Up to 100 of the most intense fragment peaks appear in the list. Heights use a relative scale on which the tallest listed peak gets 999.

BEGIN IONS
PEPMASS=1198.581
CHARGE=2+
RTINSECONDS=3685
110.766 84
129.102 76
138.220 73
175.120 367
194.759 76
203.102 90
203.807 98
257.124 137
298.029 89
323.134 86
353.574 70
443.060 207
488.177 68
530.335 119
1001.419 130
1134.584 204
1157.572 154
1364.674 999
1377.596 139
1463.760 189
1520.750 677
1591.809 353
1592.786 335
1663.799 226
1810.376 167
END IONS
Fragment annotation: 175.120 = y1; 530.335 = y4; 1134.584 = y10; 1364.674 = y12; 1463.760 = y13; 1520.750 = y14; 1591.809 = y15; 257.124 = b2; 488.177 = b4-NH3
Likeliest peptide: QQTM[+15.9949]TQAAGVTETAATMEEIIR
Certainty: high
Runners-up: none
Formula: C97H166N28O38S2 | Theoretical neutral mass: 2395.1359 Da | Neutral mass: 2395.147 Da | Order not fixed by the main ion series: T3-A7, T11-E12, T13-E18, E19-I21

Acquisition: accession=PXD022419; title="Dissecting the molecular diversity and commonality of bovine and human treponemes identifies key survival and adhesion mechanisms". Sample conditions: material: cell pellet. Cleavage enzyme: trypsin. The spectra were recorded on Q Exactive.